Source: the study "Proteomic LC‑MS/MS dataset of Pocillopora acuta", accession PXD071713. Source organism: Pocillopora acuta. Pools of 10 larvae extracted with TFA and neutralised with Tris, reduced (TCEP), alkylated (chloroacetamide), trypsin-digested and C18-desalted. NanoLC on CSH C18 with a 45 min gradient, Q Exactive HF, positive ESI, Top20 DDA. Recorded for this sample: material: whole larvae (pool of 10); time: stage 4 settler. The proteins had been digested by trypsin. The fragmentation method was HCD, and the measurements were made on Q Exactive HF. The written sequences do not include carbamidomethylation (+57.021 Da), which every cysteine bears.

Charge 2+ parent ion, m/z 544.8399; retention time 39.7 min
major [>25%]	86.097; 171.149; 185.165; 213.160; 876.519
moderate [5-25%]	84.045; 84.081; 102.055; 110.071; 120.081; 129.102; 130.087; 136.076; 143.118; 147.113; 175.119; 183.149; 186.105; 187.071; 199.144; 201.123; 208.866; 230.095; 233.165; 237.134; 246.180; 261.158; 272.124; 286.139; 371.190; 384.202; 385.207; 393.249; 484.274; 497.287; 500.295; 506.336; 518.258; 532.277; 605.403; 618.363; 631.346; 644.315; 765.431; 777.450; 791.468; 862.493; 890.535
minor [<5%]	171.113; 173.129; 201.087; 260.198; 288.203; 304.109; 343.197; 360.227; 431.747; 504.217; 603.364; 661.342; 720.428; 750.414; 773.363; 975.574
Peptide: LVVGDVIFVK
Assignment confidence: confident
Mods: none | Molecular formula: C53H89N11O13 | Precursor error: +1.0 ppm | Share of listed intensity explained: 67% | Bonds covered: 8 of 9 | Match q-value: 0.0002 | Order not shown by the fragments: L1-V2
Explained peaks:
- 147.11: y1
- 246.18: y2
- 393.25: y3
- 506.34: y4
- 605.40: y5
- 720.43: y6
- 777.45: y7
- 876.52: y8
- 213.16: b2
- 484.27: b5
- 129.10: y1-H2O
- 130.09: y1-NH3
- 185.17: a2
- 171.15: internal VV-CO
- 199.14: internal VV
- 233.17: internal IF-CO
- 261.16: internal IF
- 272.12: internal VGD
- 360.23: internal VIF
- 371.19: internal VVGD
- 385.21: internal GDVI
- 84.08: imm. K-NH3
- 86.10: imm. L/I
- 120.08: imm. F
Looks chimeric with: VHFLM[Oxidation]EPFCVVLK [z=3] - b2 237.13, y2 260.20, b3 384.20, b4 497.29, y5 618.36, y6 765.43, b6 773.36